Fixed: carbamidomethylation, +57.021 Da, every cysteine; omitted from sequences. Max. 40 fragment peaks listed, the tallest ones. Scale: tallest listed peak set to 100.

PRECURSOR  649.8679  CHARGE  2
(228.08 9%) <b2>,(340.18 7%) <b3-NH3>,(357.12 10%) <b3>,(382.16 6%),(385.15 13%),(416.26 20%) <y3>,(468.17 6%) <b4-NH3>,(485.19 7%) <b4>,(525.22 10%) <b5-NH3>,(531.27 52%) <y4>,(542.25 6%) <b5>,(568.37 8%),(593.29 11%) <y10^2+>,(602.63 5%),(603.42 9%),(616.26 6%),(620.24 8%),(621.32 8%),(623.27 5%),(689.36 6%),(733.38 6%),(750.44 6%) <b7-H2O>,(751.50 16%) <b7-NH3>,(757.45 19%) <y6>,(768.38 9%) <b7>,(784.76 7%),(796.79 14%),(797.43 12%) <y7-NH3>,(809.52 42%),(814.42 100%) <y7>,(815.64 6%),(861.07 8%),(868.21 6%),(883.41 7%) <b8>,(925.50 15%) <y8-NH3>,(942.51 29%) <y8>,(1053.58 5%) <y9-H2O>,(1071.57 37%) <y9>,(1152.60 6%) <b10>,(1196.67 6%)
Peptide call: LNEQGLLDK[Formyl]LK
Conf.: fairly high
Close rivals: none found
Precursor error: -2.2 ppm
Explained intensity: 70%
Backbone bonds with an ion: 8 of 10
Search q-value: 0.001
Order taken from the database: K9-L10

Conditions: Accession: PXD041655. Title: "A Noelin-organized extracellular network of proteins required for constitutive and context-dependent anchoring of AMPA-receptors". The study's record names Mus musculus and Rattus norvegicus. Sample details: method: Orbitrap Elite, nanoLC-MS/MS, CID top-10, positive; genotype: Noelin-1/2/3 triple knockout; treatment: affinity purification with anti-GluA1-4 antibody mix. Protease for the digest: trypsin. The spectra were recorded with CID fragmentation. Fragment tolerance: 0.5 m/z.